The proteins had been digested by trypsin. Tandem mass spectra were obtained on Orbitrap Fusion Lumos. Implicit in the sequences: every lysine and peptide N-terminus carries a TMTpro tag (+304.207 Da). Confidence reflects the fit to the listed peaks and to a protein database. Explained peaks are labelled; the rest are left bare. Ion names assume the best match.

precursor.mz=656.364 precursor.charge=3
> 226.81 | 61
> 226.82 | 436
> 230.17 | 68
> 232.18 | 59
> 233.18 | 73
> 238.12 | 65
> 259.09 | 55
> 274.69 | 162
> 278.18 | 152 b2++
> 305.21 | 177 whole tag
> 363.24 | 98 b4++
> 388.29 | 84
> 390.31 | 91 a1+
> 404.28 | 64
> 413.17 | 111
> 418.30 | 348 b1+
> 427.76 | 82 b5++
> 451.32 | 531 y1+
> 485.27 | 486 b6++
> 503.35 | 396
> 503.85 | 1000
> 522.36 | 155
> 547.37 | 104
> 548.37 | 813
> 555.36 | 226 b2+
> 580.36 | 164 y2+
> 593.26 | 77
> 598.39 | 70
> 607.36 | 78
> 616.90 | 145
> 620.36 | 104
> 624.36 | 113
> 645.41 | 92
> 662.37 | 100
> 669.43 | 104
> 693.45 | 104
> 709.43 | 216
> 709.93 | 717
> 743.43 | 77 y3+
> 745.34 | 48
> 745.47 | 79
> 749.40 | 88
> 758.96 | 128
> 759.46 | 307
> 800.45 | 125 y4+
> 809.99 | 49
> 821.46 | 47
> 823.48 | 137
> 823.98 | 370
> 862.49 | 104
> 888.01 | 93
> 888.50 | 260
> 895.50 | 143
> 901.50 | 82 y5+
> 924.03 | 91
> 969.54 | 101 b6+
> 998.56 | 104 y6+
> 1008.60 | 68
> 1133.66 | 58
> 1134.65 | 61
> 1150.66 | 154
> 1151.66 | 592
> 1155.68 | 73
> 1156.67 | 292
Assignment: LHLGEDPTGYEK [99%]
Formula: C76[13C]14H141N17[15N]4O27
Theoretical neutral mass: 1966.0657 Da
Matched intensity: 24%
Bond coverage: 10 of 11
Protein match: Asparaginase (Bd2485, Q6MKB9)
Position in protein: 176-187
Neutral mass: 1966.070 Da
Peptide ends: one end was not made by the enzyme
Order taken from the database: L3-G4